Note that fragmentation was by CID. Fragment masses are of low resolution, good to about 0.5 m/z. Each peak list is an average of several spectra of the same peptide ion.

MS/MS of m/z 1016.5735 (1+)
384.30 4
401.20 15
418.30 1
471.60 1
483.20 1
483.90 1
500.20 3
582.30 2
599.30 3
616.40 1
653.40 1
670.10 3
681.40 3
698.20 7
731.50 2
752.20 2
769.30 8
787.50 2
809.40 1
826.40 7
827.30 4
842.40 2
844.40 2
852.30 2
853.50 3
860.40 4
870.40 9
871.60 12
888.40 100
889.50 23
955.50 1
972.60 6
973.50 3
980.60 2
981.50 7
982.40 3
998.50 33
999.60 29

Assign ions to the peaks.
y_8 (860.40), b_7 (769.30), b_8 (870.40), b_3 or y_4-17 (401.20), prec-18 (998.50)

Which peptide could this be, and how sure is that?
REDVVVATK
Confidence in the match: 99%

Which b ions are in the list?
b7 and b8.

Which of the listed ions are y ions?
y8.

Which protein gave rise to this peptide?
1-deoxyxylulose-5-phosphate synthase YajO (yajO, P77735), residues 80 to 88.